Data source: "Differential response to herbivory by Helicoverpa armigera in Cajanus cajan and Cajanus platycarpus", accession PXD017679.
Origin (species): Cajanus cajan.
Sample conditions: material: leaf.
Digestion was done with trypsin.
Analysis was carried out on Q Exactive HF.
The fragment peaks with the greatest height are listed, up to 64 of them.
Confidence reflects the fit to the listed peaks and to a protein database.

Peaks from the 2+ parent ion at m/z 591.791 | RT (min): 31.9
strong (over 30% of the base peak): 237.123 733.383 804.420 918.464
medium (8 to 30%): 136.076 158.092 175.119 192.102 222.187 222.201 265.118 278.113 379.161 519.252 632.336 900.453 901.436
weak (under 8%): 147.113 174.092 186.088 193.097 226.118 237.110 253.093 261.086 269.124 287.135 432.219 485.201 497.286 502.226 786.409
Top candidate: TYNATISQER
Posterior probability: 99%
Cleavages seen: 7 of 9
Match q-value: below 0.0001
From protein: Poly(RC)-binding protein 3 (KK1_003791, A0A151SRS0)
Position in protein: 255-264
Organism: Cajanus cajan
Precursor neutral mass: 1181.567 Da
Stretches of unproven order: T1-Y2, Q8-E9
Ions assigned: 237.123 = a2, 918.464 = y8, 733.383 = y6, 804.420 = y7, 632.336 = y5, 519.252 = y4, 136.076 = immonium Y, 175.119 = y1, 901.436 = y8-NH3, 265.118 = b2, 158.092 = y1-NH3, 278.113 = int YN, 379.161 = b3, 900.453 = y8-H2O, 432.219 = y3, 287.135 = y2-NH3, 502.226 = y4-NH3, 186.088 = int NA, 786.409 = y7-H2O